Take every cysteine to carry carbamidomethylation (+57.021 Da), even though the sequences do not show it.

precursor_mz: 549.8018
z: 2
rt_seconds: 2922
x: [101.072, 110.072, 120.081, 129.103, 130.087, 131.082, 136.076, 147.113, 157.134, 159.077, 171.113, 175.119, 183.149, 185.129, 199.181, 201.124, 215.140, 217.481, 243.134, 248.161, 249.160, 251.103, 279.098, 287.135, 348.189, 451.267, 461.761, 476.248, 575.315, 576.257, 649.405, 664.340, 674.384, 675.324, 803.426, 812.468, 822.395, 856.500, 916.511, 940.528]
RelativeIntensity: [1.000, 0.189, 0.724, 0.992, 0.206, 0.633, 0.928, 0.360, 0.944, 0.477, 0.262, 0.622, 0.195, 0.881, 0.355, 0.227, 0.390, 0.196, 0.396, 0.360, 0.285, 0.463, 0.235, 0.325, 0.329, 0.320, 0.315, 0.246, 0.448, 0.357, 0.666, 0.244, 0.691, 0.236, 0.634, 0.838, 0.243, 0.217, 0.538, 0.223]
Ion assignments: y1 +R = 175.12 | y3 +LY = 451.27 | y5 +VV = 649.41 | y6 +Y = 812.47 | y7 +Q = 940.53 | b2 +SA = 159.08 | b3 +Q = 287.14 | a2 = 131.08 | imm. Q = 101.07 | imm. Y = 136.08
Assignment: SAQYVVLYR
Probability: 99%
Error: +1.9 ppm; Matched intensity: 33%; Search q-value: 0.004

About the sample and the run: Protease for the digest: trypsin. Fragmentation was carried out by HCD.